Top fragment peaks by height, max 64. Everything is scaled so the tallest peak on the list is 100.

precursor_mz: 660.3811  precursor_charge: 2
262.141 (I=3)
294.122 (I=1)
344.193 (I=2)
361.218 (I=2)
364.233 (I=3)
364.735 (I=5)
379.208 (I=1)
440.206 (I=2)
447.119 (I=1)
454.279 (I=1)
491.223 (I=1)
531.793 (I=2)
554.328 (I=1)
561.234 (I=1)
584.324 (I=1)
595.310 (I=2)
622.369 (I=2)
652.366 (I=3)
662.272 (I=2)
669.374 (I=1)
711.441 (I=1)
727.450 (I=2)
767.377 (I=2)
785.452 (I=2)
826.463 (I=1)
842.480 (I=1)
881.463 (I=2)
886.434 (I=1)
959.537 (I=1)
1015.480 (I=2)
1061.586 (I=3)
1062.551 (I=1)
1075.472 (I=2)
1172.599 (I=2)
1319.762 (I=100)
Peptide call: LQHVDRPLSVR (0.90)
Modifications: none; Chemical formula: C57H98N20O16; Measured neutral mass: 1318.748 Da; Residues the ladder does not order: L1-H3, R6-L8, S9-R11
Peak annotations:
ion	m/z
y3	361.218
y6	727.450
y6++	364.233
y7	842.480
b3	379.208
b8	959.537
y3-NH3	344.193
y5-NH3	554.328
y9-NH3	1061.586

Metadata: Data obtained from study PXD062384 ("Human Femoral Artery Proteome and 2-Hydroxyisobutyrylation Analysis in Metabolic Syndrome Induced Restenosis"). The sample originates from Homo sapiens. Protease: trypsin. Measured on timsTOF Pro. The peak lists were processed by MaxQuant, which moves fragments of known charge to their 1+ m/z.